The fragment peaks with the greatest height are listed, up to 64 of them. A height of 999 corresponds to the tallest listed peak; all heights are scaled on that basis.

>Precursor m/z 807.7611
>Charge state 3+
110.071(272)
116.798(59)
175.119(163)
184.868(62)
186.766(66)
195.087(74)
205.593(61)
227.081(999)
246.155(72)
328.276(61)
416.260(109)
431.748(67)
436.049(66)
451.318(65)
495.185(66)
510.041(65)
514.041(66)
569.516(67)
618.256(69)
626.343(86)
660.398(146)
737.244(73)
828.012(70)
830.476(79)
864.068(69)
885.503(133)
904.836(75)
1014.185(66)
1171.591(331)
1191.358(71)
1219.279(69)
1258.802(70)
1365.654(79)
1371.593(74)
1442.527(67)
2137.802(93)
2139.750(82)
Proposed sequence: (tmtpro)-LNQPAGHLDPDESLVDAVAR
Confidence: probable, 90%
Modifications: a TMTpro tag on the N-terminus
Calculated monoisotopic mass: 2420.2620 Da
Precursor error: -0.2 ppm
Intensity explained: 31%
Bond coverage: 7 of 19
Measured neutral mass: 2420.261 Da
Assigned peaks: {"imm. H": 110.071, "y1": 175.119, "y2": 246.155, "y4": 416.260, "b3": 660.398, "y8": 830.476, "b6": 885.503, "y11": 1171.591}

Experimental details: Proteolysis: trypsin. Analysis was carried out on Orbitrap Exploris 480. Note that fragments of known charge are reported as if singly charged.